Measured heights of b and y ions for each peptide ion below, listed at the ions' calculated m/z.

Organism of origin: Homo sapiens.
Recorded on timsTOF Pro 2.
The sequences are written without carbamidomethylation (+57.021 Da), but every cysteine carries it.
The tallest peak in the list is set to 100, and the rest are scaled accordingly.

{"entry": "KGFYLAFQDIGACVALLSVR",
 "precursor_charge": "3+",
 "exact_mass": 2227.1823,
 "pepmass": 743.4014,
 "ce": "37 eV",
 "masses": [1641.809, 1471.704, 1311.673, 1273.693, 1240.636, 1183.615, 1158.666, 1070.531, 1045.582, 988.561, 955.504, 917.524, 827.445, 757.493, 680.377, 658.425, 656.340, 609.340, 592.311, 587.388, 535.769, 478.255, 474.303, 459.266, 361.219, 274.187],
 "heights": [8, 6, 23, 27, 15, 36, 14, 31, 66, 15, 49, 32, 32, 35, 51, 100, 18, 34, 8, 32, 32, 29, 31, 38, 41, 38],
 "annotation": ["b15", "b13", "b12", "y12", "b11", "b10", "y11", "b9", "y10", "y9", "b8", "y8", "b7", "y7", "b6", "y6", "b12²⁺", "b5", "b10²⁺", "y5", "b9²⁺", "b8²⁺", "y4", "y8²⁺", "y3", "y2"]}

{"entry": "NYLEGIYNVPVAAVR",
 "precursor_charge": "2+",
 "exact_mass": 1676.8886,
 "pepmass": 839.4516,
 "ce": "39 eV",
 "masses": [1400.790, 1287.706, 1158.663, 1101.641, 1066.520, 988.557, 967.452, 853.409, 825.494, 711.451, 690.346, 612.383, 577.262, 520.240, 515.330, 416.262, 391.198, 345.224, 278.114, 274.187],
 "heights": [7, 48, 87, 7, 25, 72, 14, 17, 71, 32, 13, 100, 40, 25, 26, 29, 90, 49, 57, 24],
 "annotation": ["y13", "y12", "y11", "y10", "b9", "y9", "b8", "b7", "y8", "y7", "b6", "y6", "b5", "b4", "y5", "y4", "b3", "y3", "b2", "y2"]}

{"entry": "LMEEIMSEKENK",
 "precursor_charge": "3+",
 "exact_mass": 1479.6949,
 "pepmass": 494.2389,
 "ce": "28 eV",
 "masses": [1236.578, 1107.535, 978.492, 865.408, 734.368, 647.336, 618.792, 554.271, 518.293, 503.217, 489.750, 433.208, 390.198, 261.156],
 "heights": [27, 43, 43, 41, 67, 60, 31, 42, 65, 49, 91, 13, 100, 51],
 "annotation": ["y10", "y9", "y8", "y7", "y6", "y5", "y10²⁺", "y9²⁺", "y4", "b4", "y8²⁺", "y7²⁺", "y3", "y2"]}

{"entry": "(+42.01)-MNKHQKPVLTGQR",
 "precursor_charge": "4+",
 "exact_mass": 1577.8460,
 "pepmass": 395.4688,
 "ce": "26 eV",
 "masses": [770.452, 681.314, 574.331, 461.247, 453.734, 405.208, 360.199, 277.131, 231.127],
 "heights": [26, 37, 76, 96, 24, 45, 100, 60, 65],
 "annotation": ["y7", "b5", "y5", "y4", "b7²⁺", "b6²⁺", "y3", "b4²⁺", "y4²⁺"]}

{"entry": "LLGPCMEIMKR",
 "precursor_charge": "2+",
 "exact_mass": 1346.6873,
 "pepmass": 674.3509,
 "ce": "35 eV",
 "masses": [1121.526, 1064.505, 967.452, 807.422, 676.381, 672.321, 547.338, 434.254],
 "heights": [24, 31, 58, 42, 56, 39, 100, 24],
 "annotation": ["y9", "y8", "y7", "y6", "y5", "b6", "y4", "y3"]}

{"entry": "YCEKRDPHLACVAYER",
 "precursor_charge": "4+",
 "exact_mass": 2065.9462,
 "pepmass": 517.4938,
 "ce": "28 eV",
 "masses": [1215.594, 981.482, 868.398, 852.367, 800.872, 765.353, 715.819, 637.330, 635.804, 608.301, 600.285, 543.743, 538.262, 467.225, 426.687, 324.101, 304.162],
 "heights": [14, 12, 56, 43, 58, 14, 24, 53, 81, 64, 43, 100, 53, 91, 27, 30, 86],
 "annotation": ["y10", "y8", "y7", "b6", "b13²⁺", "b12²⁺", "b11²⁺", "y5", "b10²⁺", "y10²⁺", "b9²⁺", "b8²⁺", "y4", "y3", "b6²⁺", "b2", "y2"]}

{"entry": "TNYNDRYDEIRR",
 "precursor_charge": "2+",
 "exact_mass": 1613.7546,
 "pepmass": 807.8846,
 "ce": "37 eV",
 "masses": [1440.650, 1399.671, 1171.465, 1042.422, 764.332, 688.374, 573.347, 444.304],
 "heights": [72, 61, 18, 65, 49, 51, 81, 100],
 "annotation": ["b11", "y10", "b9", "b8", "b6", "y5", "y4", "y3"]}

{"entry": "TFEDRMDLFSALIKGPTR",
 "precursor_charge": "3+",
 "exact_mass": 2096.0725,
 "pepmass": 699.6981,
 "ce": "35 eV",
 "masses": [1539.751, 1426.667, 1313.583, 1242.546, 1155.514, 1089.641, 1008.445, 998.520, 942.573, 924.985, 895.361, 855.541, 784.504, 671.420, 657.295, 621.777, 578.261, 558.336, 504.726, 430.241, 392.756, 378.166, 373.219, 336.214, 279.672],
 "heights": [11, 13, 12, 44, 21, 23, 45, 56, 9, 23, 31, 22, 31, 22, 19, 46, 48, 93, 62, 100, 54, 10, 45, 48, 44],
 "annotation": ["b13", "b12", "b11", "b10", "b9", "y10", "b8", "y17²⁺", "y9", "y16²⁺", "b7", "y8", "y7", "y6", "b11²⁺", "b10²⁺", "b9²⁺", "y5", "b8²⁺", "y4", "y7²⁺", "b3", "y3", "y6²⁺", "y5²⁺"]}

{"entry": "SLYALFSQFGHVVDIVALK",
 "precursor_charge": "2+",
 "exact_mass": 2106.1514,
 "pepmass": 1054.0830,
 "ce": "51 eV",
 "masses": [1672.942, 1564.779, 1559.858, 1412.790, 1350.684, 1325.758, 1251.616, 1197.699, 1057.535, 1050.631, 993.609, 856.550, 782.408, 757.482, 695.376, 658.413, 548.308, 543.386, 435.224, 430.302, 364.187, 331.234, 260.197],
 "heights": [10, 28, 55, 22, 21, 25, 25, 33, 38, 22, 23, 33, 67, 44, 69, 49, 100, 37, 81, 30, 49, 35, 24],
 "annotation": ["y15", "b14", "y14", "y13", "b12", "y12", "b11", "y11", "b9", "y10", "y9", "y8", "b7", "y7", "b6", "y6", "b5", "y5", "b4", "y4", "b3", "y3", "y2"]}

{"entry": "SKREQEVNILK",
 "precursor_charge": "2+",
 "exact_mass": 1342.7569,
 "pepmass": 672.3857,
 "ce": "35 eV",
 "masses": [1197.659, 1084.575, 972.536, 971.490, 857.448, 843.493, 758.379, 629.337, 586.392, 501.278, 487.324, 373.281, 260.197],
 "heights": [50, 53, 26, 76, 30, 27, 42, 24, 12, 50, 31, 28, 100],
 "annotation": ["b10", "b9", "y8", "b8", "b7", "y7", "b6", "b5", "y5", "b4", "y4", "y3", "y2"]}

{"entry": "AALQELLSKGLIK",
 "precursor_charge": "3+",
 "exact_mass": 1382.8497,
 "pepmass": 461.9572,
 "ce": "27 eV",
 "masses": [1000.640, 871.598, 758.513, 739.435, 656.914, 645.429, 621.395, 564.853, 558.397, 500.824, 379.760, 260.197],
 "heights": [12, 12, 100, 31, 32, 25, 44, 63, 30, 44, 14, 30],
 "annotation": ["y9", "y8", "y7", "b7", "y12²⁺", "y6", "y11²⁺", "y10²⁺", "y5", "y9²⁺", "y7²⁺", "y2"]}

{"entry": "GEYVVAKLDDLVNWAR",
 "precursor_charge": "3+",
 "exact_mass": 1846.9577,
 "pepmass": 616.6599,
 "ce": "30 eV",
 "masses": [1300.701, 1229.664, 1203.626, 1101.569, 1090.542, 988.485, 873.458, 860.488, 831.454, 758.431, 749.922, 700.388, 651.851, 650.854, 645.347, 619.309, 615.336, 548.271, 546.278, 449.203, 437.233, 432.235, 430.747, 350.135],
 "heights": [63, 44, 32, 16, 17, 57, 41, 19, 81, 38, 40, 40, 17, 52, 100, 17, 67, 33, 78, 16, 36, 40, 60, 83],
 "annotation": ["y11", "y10", "b11", "y9", "b10", "y8", "y7", "b8", "y14²⁺", "y6", "y13²⁺", "y12²⁺", "b12²⁺", "y11²⁺", "y5", "b6", "y10²⁺", "b5", "y4", "b4", "y7²⁺", "y3", "b8²⁺", "b3"]}

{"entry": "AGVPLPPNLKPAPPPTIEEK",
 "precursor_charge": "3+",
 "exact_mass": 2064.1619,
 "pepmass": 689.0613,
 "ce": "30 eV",
 "masses": [1155.688, 1078.578, 919.525, 910.488, 870.998, 859.504, 814.456, 813.435, 765.930, 717.404, 716.383, 632.377, 539.793, 455.748, 438.271, 325.187, 228.134],
 "heights": [8, 10, 89, 9, 22, 25, 100, 8, 26, 18, 36, 11, 36, 44, 9, 18, 30],
 "annotation": ["b12", "y10", "y17²⁺", "y8", "y16²⁺", "b9", "y15²⁺", "y7", "y14²⁺", "y13²⁺", "y6", "b7", "y10²⁺", "y8²⁺", "b5", "b4", "b3"]}

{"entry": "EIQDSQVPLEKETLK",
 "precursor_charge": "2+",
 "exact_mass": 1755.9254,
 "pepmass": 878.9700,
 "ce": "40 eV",
 "masses": [1514.806, 1497.743, 1396.695, 1271.721, 1184.688, 1056.630, 957.562, 897.431, 860.509, 800.378, 747.425, 701.310, 618.382, 573.251, 490.287, 486.219, 361.245, 260.197],
 "heights": [10, 9, 11, 12, 9, 41, 100, 21, 35, 34, 26, 36, 9, 12, 36, 22, 22, 47],
 "annotation": ["y13", "b13", "b12", "y11", "y10", "y9", "y8", "b8", "y7", "b7", "y6", "b6", "y5", "b5", "y4", "b4", "y3", "y2"]}